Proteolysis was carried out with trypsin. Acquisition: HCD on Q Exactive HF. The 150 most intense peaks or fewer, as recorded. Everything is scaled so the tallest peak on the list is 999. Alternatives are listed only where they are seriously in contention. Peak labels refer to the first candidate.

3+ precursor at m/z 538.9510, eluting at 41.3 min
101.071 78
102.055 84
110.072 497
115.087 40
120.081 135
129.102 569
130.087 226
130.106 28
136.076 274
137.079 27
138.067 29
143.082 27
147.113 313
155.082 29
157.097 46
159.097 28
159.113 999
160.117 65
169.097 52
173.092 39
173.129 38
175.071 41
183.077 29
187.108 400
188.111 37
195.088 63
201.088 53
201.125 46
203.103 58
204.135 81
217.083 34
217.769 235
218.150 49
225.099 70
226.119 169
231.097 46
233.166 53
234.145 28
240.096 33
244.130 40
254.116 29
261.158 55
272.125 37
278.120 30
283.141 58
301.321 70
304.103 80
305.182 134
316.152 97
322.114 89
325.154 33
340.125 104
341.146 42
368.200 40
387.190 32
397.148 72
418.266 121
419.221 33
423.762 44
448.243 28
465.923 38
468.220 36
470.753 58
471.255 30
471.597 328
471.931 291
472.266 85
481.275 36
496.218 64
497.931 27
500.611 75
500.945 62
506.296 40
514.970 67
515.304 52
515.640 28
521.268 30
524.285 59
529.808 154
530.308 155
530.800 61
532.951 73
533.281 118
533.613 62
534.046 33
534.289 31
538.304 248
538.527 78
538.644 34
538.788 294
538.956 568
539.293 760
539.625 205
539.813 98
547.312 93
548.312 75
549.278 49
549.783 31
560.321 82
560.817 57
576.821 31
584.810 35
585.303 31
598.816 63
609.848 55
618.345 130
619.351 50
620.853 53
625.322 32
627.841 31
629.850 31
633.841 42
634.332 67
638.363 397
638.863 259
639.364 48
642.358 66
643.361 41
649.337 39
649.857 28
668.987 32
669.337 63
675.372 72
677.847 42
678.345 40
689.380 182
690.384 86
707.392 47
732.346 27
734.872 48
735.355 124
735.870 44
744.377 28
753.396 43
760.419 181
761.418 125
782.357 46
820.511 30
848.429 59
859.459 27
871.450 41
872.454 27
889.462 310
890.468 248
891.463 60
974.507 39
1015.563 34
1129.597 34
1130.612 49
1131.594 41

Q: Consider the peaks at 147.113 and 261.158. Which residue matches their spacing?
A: Subtraction gives 114.045, which matches the residue mass of asparagine (N) (114.043).

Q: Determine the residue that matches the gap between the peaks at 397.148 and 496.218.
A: The spacing of 99.070 matches valine (V), whose residue mass is 99.068.

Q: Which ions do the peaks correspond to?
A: 147.113 (y(1)), 261.158 (y(2)), 419.221 (y(4)), 560.321 (y(10)^2), 609.848 (y(11)^2), 638.363 (y(12)^2), 471.597 (y(13)^3), 500.611 (y(14)^3), 340.125 (b(3)), 397.148 (b(4)), 496.218 (b(5)), 549.278 (b(10)^2), 598.816 (b(11)^2), 649.337 (b(12)^2), 677.847 (b(13)^2), 734.872 (b(14)^2), 129.102 (y(1)-H2O), 130.087 (y(1)-NH3), 244.130 (y(2)-NH3), 629.850 (y(12)-NH3^2), 322.114 (b(3)-H2O), 669.337 (b(13)-NH3^2), 175.071 (a(2)), 468.220 (a(5)), 532.951 (precursor-H2O^3), 533.281 (precursor-NH3^3), 101.071 (imm Q), 110.072 (imm H), 120.081 (imm F), 130.106 (y(1)-H2O 13C), 471.931 (y(13)^3 13C), 472.266 (y(13)^3 13C2), 500.945 (y(14)^3 13C), 533.613 (precursor-NH3^3 13C), 549.783 (b(10)^2 13C), 638.863 (y(12)^2 13C), 639.364 (y(12)^2 13C2), 678.345 (b(13)^2 13C)

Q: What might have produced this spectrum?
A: DSHGVAQVRFVTGNK (confidence 99%)
Likely interfering peptide: SVEAAAELSAK, charge 2, m/z 538.29; its peaks: 187.108 (b(2)), 218.150 (y(2)), 305.182 (y(3)), 316.152 (b(3)), 387.190 (b(4)), 418.266 (y(4)), 547.312 (y(5)), 618.345 (y(6)), 689.380 (y(7)), 760.419 (y(8)), 889.462 (y(9))